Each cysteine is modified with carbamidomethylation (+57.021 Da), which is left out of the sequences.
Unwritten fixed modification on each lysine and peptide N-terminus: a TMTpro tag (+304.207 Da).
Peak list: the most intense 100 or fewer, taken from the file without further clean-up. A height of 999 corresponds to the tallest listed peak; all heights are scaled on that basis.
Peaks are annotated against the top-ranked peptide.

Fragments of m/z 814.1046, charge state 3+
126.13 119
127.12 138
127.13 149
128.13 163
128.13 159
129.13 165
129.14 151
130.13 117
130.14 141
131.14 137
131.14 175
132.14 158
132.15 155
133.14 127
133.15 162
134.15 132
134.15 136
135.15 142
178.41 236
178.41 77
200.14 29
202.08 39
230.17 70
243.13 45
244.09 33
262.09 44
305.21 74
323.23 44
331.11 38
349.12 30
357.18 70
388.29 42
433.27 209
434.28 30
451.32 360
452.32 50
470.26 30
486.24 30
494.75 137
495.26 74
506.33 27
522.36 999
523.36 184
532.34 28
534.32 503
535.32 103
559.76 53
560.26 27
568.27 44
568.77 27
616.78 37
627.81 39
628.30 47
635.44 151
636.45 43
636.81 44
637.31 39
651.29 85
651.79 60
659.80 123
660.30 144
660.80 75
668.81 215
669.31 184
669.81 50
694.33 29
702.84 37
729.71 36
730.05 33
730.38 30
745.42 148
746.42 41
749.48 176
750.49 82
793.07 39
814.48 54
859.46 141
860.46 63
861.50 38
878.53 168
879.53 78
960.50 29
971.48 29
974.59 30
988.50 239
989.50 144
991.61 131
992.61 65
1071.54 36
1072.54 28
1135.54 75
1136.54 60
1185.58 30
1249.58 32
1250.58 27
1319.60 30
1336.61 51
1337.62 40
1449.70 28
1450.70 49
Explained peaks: 451.32 y_1+, 522.36 y_2+, 635.44 y_3+, 749.48 y_4+, 878.53 y_5+, 991.61 y_6+, 433.27 b_1+, 534.32 b_2+, 745.42 b_4+, 859.46 b_5+, 988.50 b_6+, 1135.54 b_7+, 1249.58 b_8+, 1336.61 b_9+, 1449.70 b_10+, 861.50 y_5-NH3+, 974.59 y_6-NH3+, 971.48 b_6-NH3+, 1071.54 b_7-CH4SO+, 1185.58 b_8-CH4SO+, 506.33 a_2+, 960.50 a_6+, 202.08 int NS, 243.13 int LE, 244.09 int NE, 262.09 int M[Oxidation]N, 331.11 int M[Oxidation]NS-H2O, 349.12 int M[Oxidation]NS, 357.18 int LEN, 470.26 int LLEN, 305.21 tag ion, 126.13 reporter ion, 127.12 reporter ion, 127.13 reporter ion, 128.13 reporter ion, 128.13 reporter ion, 129.13 reporter ion, 129.14 reporter ion, 130.13 reporter ion, 130.14 reporter ion, 131.14 reporter ion, 131.14 reporter ion, 132.14 reporter ion, 132.15 reporter ion, 133.14 reporter ion, 133.15 reporter ion, 134.15 reporter ion, 134.15 reporter ion, 135.15 reporter ion, 434.28 b_1+ isotope, 452.32 y_1+ isotope, 523.36 y_2+ isotope, 535.32 b_2+ isotope, 636.45 y_3+ isotope, 746.42 b_4+ isotope, 750.49 y_4+ isotope, 860.46 b_5+ isotope, 879.53 y_5+ isotope, 989.50 b_6+ isotope, 992.61 y_6+ isotope, 1072.54 b_7-CH4SO+ isotope, 1136.54 b_7+ isotope, 1250.58 b_8+ isotope, 1337.62 b_9+ isotope, 1450.70 b_10+ isotope
Sequence: QTPNNEM[Oxidation]NSLLENIAK
How sure: 99%
Precursor mass error: -0.2 ppm
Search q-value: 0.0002
Protein match: Mediator of RNA polymerase II transcription subunit 12 (MED12, Q93074)
Location: 1369-1384
Observed mass: 2439.292 Da
Stretches of unproven order: P3-N4

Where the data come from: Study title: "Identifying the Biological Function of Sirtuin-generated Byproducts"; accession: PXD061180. The sample was sourced from Homo sapiens. Sample conditions: strain: HCT116; material: cell lysate; extract: soluble fraction after 48-58 °C heat gradient; multiplexed treatments: water control, O-acetyl-ADP-ribose, ADP-ribose, nicotinamide, NAD, AMP (1 mM each). The protease here was trypsin. Fragmentation by HCD; spectra measured on Orbitrap Fusion Lumos.